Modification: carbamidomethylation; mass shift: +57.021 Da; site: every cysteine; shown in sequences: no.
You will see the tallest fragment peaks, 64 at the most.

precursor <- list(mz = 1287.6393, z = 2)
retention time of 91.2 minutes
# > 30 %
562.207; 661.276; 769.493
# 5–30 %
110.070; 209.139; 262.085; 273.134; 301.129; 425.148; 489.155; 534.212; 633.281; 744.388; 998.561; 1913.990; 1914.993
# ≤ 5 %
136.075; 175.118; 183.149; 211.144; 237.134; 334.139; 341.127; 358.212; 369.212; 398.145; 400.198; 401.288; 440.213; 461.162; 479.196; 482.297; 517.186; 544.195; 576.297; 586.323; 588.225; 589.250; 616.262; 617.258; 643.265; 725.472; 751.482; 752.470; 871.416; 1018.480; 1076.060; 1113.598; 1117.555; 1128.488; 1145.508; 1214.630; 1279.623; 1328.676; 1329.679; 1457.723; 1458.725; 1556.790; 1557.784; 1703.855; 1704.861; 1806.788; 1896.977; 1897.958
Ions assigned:
769.493 → y7
562.207 → b4
661.276 → b5
534.212 → a4
633.281 → a5
1913.990 → y17
110.070 → imm H
998.561 → y9
425.148 → b3
273.134 → internal YH-CO
301.129 → internal YH
262.085 → b2
209.139 → internal HV-CO
175.118 → y1
237.134 → internal HV
400.198 → internal YHV
1329.679 → y12 M+1
1458.725 → y13 M+1
752.470 → y7-NH3
1557.784 → y14 M+1
1328.676 → y12
1704.861 → y15 M+1
1556.790 → y14
1457.723 → y13
136.075 → imm Y
358.212 → internal PLF
643.265 → b5-H2O
1018.480 → b8
401.288 → y3
461.162 → internal CYH
751.482 → y7-H2O
1214.630 → y11
1703.855 → y15
183.149 → internal PL-CO
586.323 → internal PLFVE
1896.977 → y17-NH3
482.297 → internal PGTIL
1113.598 → y10
211.144 → internal PL
1117.555 → b9
871.416 → b7
369.212 → internal PGTI
544.195 → b4-H2O
Sequence: TCYHVPLFVENTDNDPGTILLR
Match confidence: 99%
Other contenders: none in contention
PTMs: only the fixed ones; Mass error: +2.2 ppm; Bond coverage: 14 of 21; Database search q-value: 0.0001; From protein: Rhodanese-like domain-containing protein 9 (KIW84_032379, A0A9D5AYL7); Residues: 82-103; Observed mass: 2573.264 Da; Residues the ladder does not order: T1-C2, P6-L7, N14-D15, P16-I19

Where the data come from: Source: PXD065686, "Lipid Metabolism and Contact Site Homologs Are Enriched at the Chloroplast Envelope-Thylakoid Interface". Organism: Lathyrus oleraceus. Recorded for this sample: material: chloroplast membrane fraction; extract: sucrose gradient membrane fraction, in-gel tryptic digest. Cleaved with trypsin. Acquisition instrument: Orbitrap Eclipse.